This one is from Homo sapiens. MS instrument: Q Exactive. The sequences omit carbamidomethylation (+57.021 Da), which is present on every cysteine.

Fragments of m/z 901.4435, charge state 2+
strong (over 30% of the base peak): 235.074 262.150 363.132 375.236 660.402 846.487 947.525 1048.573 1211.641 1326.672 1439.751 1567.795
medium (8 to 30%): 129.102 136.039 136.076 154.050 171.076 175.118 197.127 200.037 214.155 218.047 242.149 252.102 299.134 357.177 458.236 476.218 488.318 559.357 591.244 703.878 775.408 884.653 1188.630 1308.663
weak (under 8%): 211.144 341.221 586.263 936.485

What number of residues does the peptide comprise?
The peptide is 15 residues long.

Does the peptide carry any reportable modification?
Yes. Modification list: oxidation on M2.

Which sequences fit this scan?
* SM(ox)QLDYTTWTALLSR (0.99)

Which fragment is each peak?
136.076 [immonium Y] | 171.076 [b(2)-CH4SO] | 175.118 [y(1)] | 214.155 [internal QL-CO] | 235.074 [b(2)] | 242.149 [internal QL] | 262.150 [y(2)] | 299.134 [b(3)-CH4SO] | 357.177 [internal QLD] | 363.132 [b(3)] | 375.236 [y(3)] | 476.218 [b(4)] | 488.318 [y(4)] | 559.357 [y(5)] | 591.244 [b(5)] | 660.402 [y(6)] | 775.408 [y(13)-H2O^2+] | 846.487 [y(7)] | 947.525 [y(8)] | 1048.573 [y(9)] | 1211.641 [y(10)] | 1308.663 [y(11)-H2O] | 1326.672 [y(11)] | 1439.751 [y(12)] | 1567.795 [y(13)]

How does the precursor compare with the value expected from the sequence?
+0.5 ppm, based on a calculated m/z of 901.4431.